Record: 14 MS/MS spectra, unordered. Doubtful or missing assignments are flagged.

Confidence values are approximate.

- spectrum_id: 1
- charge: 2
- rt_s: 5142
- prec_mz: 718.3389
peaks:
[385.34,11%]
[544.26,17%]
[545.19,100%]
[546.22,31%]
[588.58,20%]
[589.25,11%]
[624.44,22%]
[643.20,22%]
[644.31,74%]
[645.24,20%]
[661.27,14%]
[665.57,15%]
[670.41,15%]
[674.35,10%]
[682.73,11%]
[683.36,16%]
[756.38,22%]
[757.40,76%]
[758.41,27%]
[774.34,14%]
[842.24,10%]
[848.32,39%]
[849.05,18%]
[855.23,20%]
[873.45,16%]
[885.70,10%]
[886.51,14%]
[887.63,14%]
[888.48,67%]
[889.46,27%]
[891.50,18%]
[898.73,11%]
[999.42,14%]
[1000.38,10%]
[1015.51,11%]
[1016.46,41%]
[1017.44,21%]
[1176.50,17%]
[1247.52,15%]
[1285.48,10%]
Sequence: STAC[Carbamidomethyl]QMLVC[Carbamidomethyl]YAK[Label:2H(4)] - very high
PTMs: carbamidomethylation on C4, carbamidomethylation on C9 and a SILAC label on K12
Molecular formula: C59H94[2H]4N16O19S3
Precursor mass error: +1.7 ppm
Bond coverage: 9 of 11
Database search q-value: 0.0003
Protein: Importin-5 (IPO5, O00410)
Position in protein: 679-690
Peaks accounted for: 385.34 y3, 545.19 y4, 546.22 y4 iso1, 589.25 y9(2+), 624.44 y10(2+), 644.31 y5, 645.24 y5 iso1, 661.27 b6-H2O, 757.40 y6, 758.41 y6 iso1, 774.34 b7-H2O, 873.45 b8-H2O, 888.48 y7, 889.46 y7 iso1, 891.50 b8, 999.42 y8-NH3, 1000.38 y8-NH3 iso1, 1016.46 y8, 1017.44 y8 iso1, 1176.50 y9, 1247.52 y10, 1285.48 b11

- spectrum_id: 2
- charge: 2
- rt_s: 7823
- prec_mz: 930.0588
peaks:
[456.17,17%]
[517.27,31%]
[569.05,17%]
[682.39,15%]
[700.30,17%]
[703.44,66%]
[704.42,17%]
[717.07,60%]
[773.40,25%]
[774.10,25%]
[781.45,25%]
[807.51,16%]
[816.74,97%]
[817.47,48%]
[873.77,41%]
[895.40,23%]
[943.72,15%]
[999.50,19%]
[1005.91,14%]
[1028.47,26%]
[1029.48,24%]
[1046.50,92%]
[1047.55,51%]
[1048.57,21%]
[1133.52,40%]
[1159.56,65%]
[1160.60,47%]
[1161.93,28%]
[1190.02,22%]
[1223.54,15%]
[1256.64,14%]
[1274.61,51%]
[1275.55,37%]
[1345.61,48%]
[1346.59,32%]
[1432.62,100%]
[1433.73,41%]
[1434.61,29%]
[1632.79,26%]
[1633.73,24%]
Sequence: ILSISADIETIGEILK[Label:13C(6)15N(2)]K[Label:13C(6)15N(2)] - very high
PTMs: a heavy SILAC label on K16 and a heavy SILAC label on K17
Molecular formula: C71[13C]12H147N15[15N]4O27
Precursor mass error: +1.8 ppm
Bond coverage: 10 of 16
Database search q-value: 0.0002
Protein: Heterogeneous nuclear ribonucleoprotein K (HNRNPK, P61978)
Position in protein: 87-103
Peaks accounted for: 517.27 y4, 682.39 b7-H2O, 700.30 b7, 703.44 y6, 704.42 y6 iso1, 717.07 y13(2+), 773.40 y14(2+), 816.74 y15(2+), 873.77 y16(2+), 1028.47 y9-H2O, 1046.50 y9, 1047.55 y9 iso1, 1159.56 y10, 1160.60 y10 iso1, 1256.64 y11-H2O, 1274.61 y11, 1275.55 y11 iso1, 1345.61 y12, 1346.59 y12 iso1, 1432.62 y13, 1433.73 y13 iso1, 1632.79 y15, 1633.73 y15 iso1

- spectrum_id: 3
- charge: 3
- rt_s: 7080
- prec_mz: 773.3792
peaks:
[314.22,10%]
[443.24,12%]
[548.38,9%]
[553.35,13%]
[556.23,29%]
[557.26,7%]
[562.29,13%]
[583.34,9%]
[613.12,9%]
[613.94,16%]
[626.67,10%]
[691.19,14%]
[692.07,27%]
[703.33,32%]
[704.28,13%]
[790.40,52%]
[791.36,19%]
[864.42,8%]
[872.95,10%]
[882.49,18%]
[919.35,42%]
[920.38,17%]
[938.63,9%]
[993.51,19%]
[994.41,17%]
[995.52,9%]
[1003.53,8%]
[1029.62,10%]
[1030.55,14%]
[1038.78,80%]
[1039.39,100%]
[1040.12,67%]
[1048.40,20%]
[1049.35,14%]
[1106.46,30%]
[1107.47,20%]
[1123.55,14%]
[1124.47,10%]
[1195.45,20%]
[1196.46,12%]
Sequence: QLPFR[Label:13C(6)15N(4)]GDEGIFEESFIEER[Label:13C(6)15N(4)] - very high
PTMs: a heavy SILAC label on R5 and a heavy SILAC label on R19
Molecular formula: C91[13C]12H152N18[15N]8O34
Precursor mass error: +1.2 ppm
Bond coverage: 9 of 18
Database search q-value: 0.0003
Protein: Sorting nexin-12 (SNX12, Q9UMY4)
Position in protein: 101-119
Peaks accounted for: 314.22 y2, 443.24 y3, 553.35 b10-H2O(2+), 556.23 y4, 557.26 y4 iso1, 562.29 b10(2+), 703.33 y5, 704.28 y5 iso1, 790.40 y6, 791.36 y6 iso1, 872.95 b15-H2O(2+), 919.35 y7, 920.38 y7 iso1, 938.63 b16(2+), 1039.39 y17(2+), 1048.40 y8, 1049.35 y8 iso1, 1123.55 b10, 1124.47 b10 iso1, 1195.45 y9, 1196.46 y9 iso1

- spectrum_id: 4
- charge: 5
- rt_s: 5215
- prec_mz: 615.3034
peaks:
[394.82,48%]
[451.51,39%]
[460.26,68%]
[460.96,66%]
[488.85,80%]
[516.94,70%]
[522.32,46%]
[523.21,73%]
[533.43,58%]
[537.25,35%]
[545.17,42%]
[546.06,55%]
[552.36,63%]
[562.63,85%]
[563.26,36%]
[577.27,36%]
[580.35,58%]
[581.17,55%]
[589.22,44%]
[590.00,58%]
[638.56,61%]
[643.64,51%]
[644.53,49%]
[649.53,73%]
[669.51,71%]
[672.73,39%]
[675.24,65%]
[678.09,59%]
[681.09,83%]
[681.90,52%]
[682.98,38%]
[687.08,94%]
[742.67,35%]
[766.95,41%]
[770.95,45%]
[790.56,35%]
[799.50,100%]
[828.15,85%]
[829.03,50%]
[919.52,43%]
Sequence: DRNH[Carbamidomethyl]PSVIIWSLGNESGHGANHDALYR - very low; D[Carbamidomethyl]RNHPSVIIWSLGNESGHGANHDALYR - very low; DRNHPSVIIWSLGNESGHGANH[Carbamidomethyl]DALYR - very low; DRNHPSVIIWSLGNESGHGANHD[Carbamidomethyl]ALYR - very low
Peaks accounted for for the first candidate: 522.32 y4, 580.35 b4, 766.95 b13(2+), 770.95 y14(2+), 799.50 y15(2+) or y22(3+)

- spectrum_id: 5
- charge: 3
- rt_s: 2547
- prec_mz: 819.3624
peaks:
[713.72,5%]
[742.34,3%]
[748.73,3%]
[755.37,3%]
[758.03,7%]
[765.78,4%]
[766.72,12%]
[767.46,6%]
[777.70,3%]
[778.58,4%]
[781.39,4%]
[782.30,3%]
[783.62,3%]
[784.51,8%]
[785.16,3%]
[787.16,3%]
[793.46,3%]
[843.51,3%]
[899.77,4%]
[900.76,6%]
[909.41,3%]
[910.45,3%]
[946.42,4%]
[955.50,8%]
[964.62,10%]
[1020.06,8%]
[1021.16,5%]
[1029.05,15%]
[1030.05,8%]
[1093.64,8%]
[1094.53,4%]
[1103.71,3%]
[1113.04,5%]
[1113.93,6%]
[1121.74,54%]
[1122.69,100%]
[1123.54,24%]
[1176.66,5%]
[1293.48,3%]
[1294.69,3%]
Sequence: NVGEEEDEEK[Label:2H(4)]GPTEDAQEDAEK[Label:2H(4)] - high
PTMs: a SILAC label on K10 and a SILAC label on K22
Molecular formula: C97H142[2H]8N26O48
Precursor mass error: +2.3 ppm
Bond coverage: 6 of 21
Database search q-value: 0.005
Protein: Protein CLEC16A (CLEC16A, Q2KHT3)
Position in protein: 395-416
Peaks accounted for: 755.37 b7-H2O, 909.41 y8, 955.50 y17-H2O(2+), 964.62 y17(2+), 1029.05 y18(2+), 1093.64 y19(2+), 1121.74 y20(2+), 1293.48 y12

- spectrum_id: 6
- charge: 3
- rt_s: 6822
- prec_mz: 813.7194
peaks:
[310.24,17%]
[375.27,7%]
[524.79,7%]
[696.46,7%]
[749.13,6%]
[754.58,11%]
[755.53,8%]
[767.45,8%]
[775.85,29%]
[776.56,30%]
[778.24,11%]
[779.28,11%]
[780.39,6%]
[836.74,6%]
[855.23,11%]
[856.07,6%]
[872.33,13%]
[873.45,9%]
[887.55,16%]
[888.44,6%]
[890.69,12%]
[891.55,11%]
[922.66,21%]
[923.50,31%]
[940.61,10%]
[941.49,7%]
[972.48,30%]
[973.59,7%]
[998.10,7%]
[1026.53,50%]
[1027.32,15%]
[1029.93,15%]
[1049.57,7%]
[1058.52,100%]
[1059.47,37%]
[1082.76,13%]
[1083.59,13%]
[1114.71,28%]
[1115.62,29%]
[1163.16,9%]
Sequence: LPIGDVATQYFADR[Label:13C(6)15N(4)]DM[Oxidation]FC[Carbamidomethyl]AGR[Label:13C(6)15N(4)] - very high
PTMs: a heavy SILAC label on R14, oxidation on M16, carbamidomethylation on C18 and a heavy SILAC label on R21
Molecular formula: C93[13C]12H159N21[15N]8O33S2
Precursor mass error: +4.2 ppm
Bond coverage: 6 of 20
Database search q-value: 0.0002
Protein: T-complex protein 1 subunit eta (CCT7, Q99832)
Position in protein: 293-313
Peaks accounted for: 524.79 y8(2+), 696.46 b13(2+), 779.28 b14(2+), 887.55 y14(2+), 922.66 y15(2+), 972.48 y16(2+), 1029.93 y17(2+), 1049.57 y18-H2O(2+), 1058.52 b10 or y18(2+)

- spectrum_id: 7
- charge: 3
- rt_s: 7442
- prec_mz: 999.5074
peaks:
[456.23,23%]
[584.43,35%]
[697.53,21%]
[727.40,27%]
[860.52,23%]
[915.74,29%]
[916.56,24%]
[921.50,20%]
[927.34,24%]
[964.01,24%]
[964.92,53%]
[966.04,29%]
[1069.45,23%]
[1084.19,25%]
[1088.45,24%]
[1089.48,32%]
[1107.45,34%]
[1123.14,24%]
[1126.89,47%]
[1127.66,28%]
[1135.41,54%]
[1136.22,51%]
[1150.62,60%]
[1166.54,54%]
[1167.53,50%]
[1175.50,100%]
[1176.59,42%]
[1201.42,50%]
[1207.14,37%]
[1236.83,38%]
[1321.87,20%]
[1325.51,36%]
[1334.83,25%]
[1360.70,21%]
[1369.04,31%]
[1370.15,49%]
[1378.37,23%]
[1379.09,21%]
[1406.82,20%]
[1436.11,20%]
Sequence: TVQPVAMGPDGLPVDASSVSNNYIQTLGR[Label:13C(6)15N(4)] - high
PTMs: a heavy SILAC label on R29
Molecular formula: C122[13C]6H208N32[15N]4O44S
Precursor mass error: +1.8 ppm
Bond coverage: 15 of 28
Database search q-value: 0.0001
Protein: Catenin delta-1 (CTNND1, O60716)
Position in protein: 152-180
Peaks accounted for: 456.23 y4, 584.43 y5, 697.53 y6, 727.40 b7, 860.52 y7, 915.74 y17(2+), 1069.45 b22(2+), 1088.45 y9, 1107.45 y21(2+), 1135.41 y22(2+), 1150.62 b23(2+), 1166.54 b12, 1167.53 b12 iso1, 1175.50 y10, 1176.59 y10 iso1, 1201.42 y23(2+), 1207.14 b24(2+), 1236.83 y24(2+), 1321.87 b26(2+), 1334.83 y26(2+), 1378.37 b27(2+), 1406.82 b28(2+)

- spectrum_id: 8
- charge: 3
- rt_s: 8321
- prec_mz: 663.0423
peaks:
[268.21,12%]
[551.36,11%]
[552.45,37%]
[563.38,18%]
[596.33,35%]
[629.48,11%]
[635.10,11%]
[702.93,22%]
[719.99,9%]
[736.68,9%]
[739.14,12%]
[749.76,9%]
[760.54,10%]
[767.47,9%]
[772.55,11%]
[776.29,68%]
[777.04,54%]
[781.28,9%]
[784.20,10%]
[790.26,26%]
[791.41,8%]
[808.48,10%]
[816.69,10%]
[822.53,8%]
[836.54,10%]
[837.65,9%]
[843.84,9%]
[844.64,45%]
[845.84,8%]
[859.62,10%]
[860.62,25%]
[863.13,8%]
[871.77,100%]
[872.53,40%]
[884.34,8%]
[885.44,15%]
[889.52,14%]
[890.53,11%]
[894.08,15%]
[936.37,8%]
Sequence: AEVK[Label:13C(6)15N(2)]FEGDTLVNR[Label:13C(6)15N(4)]IELK[Label:13C(6)15N(2)] - very high
PTMs: a heavy SILAC label on K4, a heavy SILAC label on R13 and a heavy SILAC label on K17
Molecular formula: C69[13C]18H145N15[15N]8O28
Precursor mass error: +2.7 ppm
Bond coverage: 8 of 16
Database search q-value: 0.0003
Protein: Green fluorescent protein (GFP, P42212)
Position in protein: 110-126
Peaks accounted for: 268.21 y2, 552.45 y9(2+), 596.33 y15(3+), 702.93 y12(2+), 776.29 y13(2+), 790.26 y6, 791.41 y6 iso1, 844.64 y14(2+), 860.62 b15(2+), 884.34 b8, 889.52 y7, 894.08 y15(2+)

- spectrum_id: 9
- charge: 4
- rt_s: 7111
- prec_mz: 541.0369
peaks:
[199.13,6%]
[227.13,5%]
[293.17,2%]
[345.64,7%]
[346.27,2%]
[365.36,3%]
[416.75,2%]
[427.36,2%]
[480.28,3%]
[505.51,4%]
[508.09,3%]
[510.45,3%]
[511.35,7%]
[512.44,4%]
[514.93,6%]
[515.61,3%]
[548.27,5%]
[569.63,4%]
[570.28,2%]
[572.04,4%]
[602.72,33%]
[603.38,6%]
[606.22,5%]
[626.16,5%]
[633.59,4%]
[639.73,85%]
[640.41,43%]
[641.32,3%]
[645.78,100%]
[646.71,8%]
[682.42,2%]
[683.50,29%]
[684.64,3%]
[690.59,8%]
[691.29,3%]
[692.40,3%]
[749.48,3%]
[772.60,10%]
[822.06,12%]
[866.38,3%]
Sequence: LLEYVYTHWEHPLDALR[Label:13C(6)] - very high
PTMs: a heavy SILAC label on R17
Molecular formula: C96[13C]6H147N25O27
Precursor mass error: +3.9 ppm
Bond coverage: 11 of 16
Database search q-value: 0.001
Protein: tRNA (32-2'-O)-methyltransferase regulator THADA (THADA, Q6YHU6)
Position in protein: 392-408
Peaks accounted for: 199.13 a2, 227.13 b2, 365.36 y3, 480.28 y4, 510.45 b8(2+), 572.04 y9(2+), 602.72 y14(3+), 603.38 b9(2+), 640.41 y10(2+), 645.78 y15(3+), 683.50 y16(3+), 690.59 y6, 772.60 y12(2+), 822.06 y13(2+)

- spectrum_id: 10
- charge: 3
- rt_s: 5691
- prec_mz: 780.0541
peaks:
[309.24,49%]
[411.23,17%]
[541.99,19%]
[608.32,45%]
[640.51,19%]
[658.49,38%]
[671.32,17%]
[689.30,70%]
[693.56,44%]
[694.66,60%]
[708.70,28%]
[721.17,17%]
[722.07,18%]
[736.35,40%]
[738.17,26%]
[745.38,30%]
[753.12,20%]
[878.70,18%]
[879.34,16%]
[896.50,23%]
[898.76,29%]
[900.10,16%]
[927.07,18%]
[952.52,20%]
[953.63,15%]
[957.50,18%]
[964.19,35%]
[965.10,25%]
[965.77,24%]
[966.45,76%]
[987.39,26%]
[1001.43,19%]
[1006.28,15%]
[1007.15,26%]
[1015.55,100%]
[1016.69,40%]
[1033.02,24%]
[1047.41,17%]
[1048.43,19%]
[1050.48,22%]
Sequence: C[Carbamidomethyl]LHMFLQEEAIDR[Label:13C(6)15N(4)]NYVPGK[Label:13C(6)15N(2)] - high
PTMs: carbamidomethylation on C1, a heavy SILAC label on R13 and a heavy SILAC label on K19
Molecular formula: C90[13C]12H158N22[15N]6O30S2
Precursor mass error: +1.7 ppm
Bond coverage: 7 of 18
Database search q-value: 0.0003
Protein: Sorting nexin-12 (SNX12, Q9UMY4)
Position in protein: 141-159
Peaks accounted for: 309.24 y3, 411.23 b3, 640.51 y11(2+), 671.32 b5-H2O, 689.30 b5, 965.77 b15(2+), 966.45 y8, 1015.55 b16(2+), 1033.02 y17(2+)

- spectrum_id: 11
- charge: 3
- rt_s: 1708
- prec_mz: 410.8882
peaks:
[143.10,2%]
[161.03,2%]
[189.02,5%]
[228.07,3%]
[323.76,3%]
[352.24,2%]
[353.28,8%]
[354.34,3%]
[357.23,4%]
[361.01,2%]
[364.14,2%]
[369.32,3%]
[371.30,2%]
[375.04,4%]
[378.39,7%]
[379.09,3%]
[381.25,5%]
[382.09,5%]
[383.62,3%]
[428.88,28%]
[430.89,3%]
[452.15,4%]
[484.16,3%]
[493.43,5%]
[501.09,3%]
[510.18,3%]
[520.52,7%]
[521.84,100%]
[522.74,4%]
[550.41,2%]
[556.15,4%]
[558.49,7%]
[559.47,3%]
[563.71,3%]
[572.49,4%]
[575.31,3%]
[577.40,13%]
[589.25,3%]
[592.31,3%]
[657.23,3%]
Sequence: STGEPLGHVPAR[Label:13C(6)15N(4)] - very high
PTMs: a heavy SILAC label on R12
Molecular formula: C46[13C]6H85N13[15N]4O17
Precursor mass error: +2.9 ppm
Bond coverage: 5 of 11
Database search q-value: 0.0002
Protein: Lipoma-preferred partner (LPP, Q93052)
Position in protein: 11-22
Peaks accounted for: 161.03 a2, 189.02 b2, 228.07 b3-H2O, 353.28 y3, 354.34 y3 iso1, 375.04 b4, 428.88 y8(2+), 452.15 y4, 521.84 y10(2+), 589.25 y5

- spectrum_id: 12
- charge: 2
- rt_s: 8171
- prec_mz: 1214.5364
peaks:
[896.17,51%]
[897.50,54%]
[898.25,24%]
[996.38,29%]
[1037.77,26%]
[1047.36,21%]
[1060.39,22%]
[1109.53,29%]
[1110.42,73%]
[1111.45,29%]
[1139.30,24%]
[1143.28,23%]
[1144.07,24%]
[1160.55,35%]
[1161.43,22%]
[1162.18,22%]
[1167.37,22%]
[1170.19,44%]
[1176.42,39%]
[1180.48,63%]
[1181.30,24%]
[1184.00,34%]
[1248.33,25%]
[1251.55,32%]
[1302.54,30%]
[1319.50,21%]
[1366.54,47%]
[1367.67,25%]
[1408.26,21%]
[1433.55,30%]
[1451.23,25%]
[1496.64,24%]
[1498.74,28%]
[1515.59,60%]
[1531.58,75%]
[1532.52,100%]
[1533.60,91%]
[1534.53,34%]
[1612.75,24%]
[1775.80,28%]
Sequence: VYINYYDMN[Deamidated]AANVGWNNSTFA - low; VYIN[Deamidated]YYDMNAANVGWNNSTFA - very low
Protein: Macrophage migration inhibitory factor (MIF, P14174)
Position in protein: 95-115
Peaks accounted for for the first candidate: 896.17 y8, 1109.53 y10, 1160.55 b9-NH3, 1161.43 b9-NH3 iso1, 1180.48 y11, 1181.30 y11 iso1, 1248.33 b10, 1251.55 y12, 1302.54 b11-NH3, 1319.50 b11, 1366.54 y13, 1367.67 y13 iso1, 1433.55 b12, 1532.52 b13, 1533.60 b13 iso1, 1612.75 y15, 1775.80 b15 or y16

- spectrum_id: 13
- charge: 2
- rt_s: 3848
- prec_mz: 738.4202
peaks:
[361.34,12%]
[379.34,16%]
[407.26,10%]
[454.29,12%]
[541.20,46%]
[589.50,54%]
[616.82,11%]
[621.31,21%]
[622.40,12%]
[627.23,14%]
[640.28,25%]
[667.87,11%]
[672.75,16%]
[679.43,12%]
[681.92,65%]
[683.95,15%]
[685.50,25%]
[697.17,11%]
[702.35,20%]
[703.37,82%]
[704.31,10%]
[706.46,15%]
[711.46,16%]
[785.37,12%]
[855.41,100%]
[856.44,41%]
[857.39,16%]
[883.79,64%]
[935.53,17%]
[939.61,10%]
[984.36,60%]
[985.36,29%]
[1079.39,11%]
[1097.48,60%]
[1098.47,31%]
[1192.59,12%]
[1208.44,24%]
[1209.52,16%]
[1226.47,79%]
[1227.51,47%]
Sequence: LK[Label:13C(6)15N(2)]ELESQVSGLEK[Label:13C(6)15N(2)] - very high
PTMs: a heavy SILAC label on K2 and a heavy SILAC label on K13
Molecular formula: C51[13C]12H110N12[15N]4O23
Precursor mass error: +3.0 ppm
Bond coverage: 9 of 12
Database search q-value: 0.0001
Protein: Ribosome-binding protein 1 (RRBP1, Q9P2E9)
Position in protein: 989-1001
Peaks accounted for: 454.29 y4, 541.20 y5, 621.31 b5, 640.28 y6, 672.75 y12-H2O(2+), 681.92 y12(2+), 855.41 y8, 856.44 y8 iso1, 935.53 b8, 984.36 y9, 985.36 y9 iso1, 1097.48 y10, 1098.47 y10 iso1, 1192.59 b11, 1226.47 y11, 1227.51 y11 iso1

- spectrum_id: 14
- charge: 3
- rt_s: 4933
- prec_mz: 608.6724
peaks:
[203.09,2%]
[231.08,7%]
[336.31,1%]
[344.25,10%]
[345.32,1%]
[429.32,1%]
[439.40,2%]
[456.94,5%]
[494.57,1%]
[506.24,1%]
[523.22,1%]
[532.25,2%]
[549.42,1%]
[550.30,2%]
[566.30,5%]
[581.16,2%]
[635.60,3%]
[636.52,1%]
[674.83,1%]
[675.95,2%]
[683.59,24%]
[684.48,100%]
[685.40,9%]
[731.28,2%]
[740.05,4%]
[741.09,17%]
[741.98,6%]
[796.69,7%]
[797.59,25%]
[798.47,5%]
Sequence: TELLPGDR[Label:13C(6)]DNLAIQTR[Label:13C(6)] - high
PTMs: a heavy SILAC label on R8 and a heavy SILAC label on R16
Molecular formula: C64[13C]12H130N24O27
Precursor mass error: +0.8 ppm
Bond coverage: 3 of 15
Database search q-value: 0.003
Protein: Insulin-like growth factor-binding protein 7 (IGFBP7, Q16270)
Position in protein: 206-221
Peaks accounted for: 203.09 a2, 231.08 b2, 344.25 b3, 532.25 y14(3+), 684.48 y12(2+), 741.09 y13(2+), 797.59 y14(2+)

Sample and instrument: The sample was obtained from Homo sapiens. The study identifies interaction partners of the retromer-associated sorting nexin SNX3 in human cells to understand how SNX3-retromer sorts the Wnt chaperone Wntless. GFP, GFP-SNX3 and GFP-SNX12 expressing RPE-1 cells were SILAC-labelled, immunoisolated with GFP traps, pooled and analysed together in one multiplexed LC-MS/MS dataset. Recorded for this sample: strain: RPE-1; material: cell lysate; extract: GFP nanotrap immunoprecipitation; silac channels: GFP (light), GFP-SNX3 (medium), GFP-SNX12 (heavy). The digest was prepared with trypsin. Tandem mass spectra were obtained on LTQ Orbitrap Velos by means of CID fragmentation. Fragment masses are of low resolution, good to about 0.5 m/z.